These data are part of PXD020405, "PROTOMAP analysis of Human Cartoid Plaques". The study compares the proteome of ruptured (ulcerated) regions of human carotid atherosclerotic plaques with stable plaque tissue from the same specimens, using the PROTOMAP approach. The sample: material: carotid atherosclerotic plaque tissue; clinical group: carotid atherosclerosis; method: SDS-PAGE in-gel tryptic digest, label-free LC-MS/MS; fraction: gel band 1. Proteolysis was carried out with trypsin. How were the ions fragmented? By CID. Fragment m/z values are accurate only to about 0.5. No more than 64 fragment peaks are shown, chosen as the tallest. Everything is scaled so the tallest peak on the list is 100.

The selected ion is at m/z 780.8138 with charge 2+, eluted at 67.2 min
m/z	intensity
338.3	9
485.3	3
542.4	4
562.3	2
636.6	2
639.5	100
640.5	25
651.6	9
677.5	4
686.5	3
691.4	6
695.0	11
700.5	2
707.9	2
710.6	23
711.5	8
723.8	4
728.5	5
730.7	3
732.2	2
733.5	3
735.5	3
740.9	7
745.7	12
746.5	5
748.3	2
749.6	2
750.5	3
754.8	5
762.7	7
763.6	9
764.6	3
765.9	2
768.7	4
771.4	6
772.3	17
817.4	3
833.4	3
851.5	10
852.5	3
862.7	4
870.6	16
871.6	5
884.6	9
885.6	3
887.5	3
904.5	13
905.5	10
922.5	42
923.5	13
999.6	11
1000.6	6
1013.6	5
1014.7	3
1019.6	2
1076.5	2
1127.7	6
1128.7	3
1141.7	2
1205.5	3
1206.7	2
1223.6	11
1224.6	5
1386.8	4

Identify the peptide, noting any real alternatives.
GDSC[Propionamide]QEC[Carbamidomethyl]APGFYR (0.90)

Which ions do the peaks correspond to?
338.3 y(2); 485.3 y(3); 542.4 y(4); 562.3 b(5); 639.5 y(5); 640.5 y(5) 13C; 651.6 y(10)²⁺; 691.4 b(6); 695.0 y(11)²⁺; 710.6 y(6); 711.5 y(6) 13C; 772.3 precursor-H2O²⁺; 833.4 b(7)-H2O; 851.5 b(7); 852.5 b(7) 13C; 870.6 y(7); 871.6 y(7) 13C; 904.5 b(8)-H2O; 922.5 b(8); 923.5 b(8) 13C; 999.6 y(8); 1000.6 y(8) 13C; 1019.6 b(9); 1076.5 b(10); 1127.7 y(9); 1128.7 y(9) 13C; 1205.5 b(11)-H2O; 1223.6 b(11); 1224.6 b(11) 13C; 1386.8 b(12)

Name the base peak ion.
The ion y(5) accounts for m/z 639.5: the last 5 residues (PGFYR), charge 1+.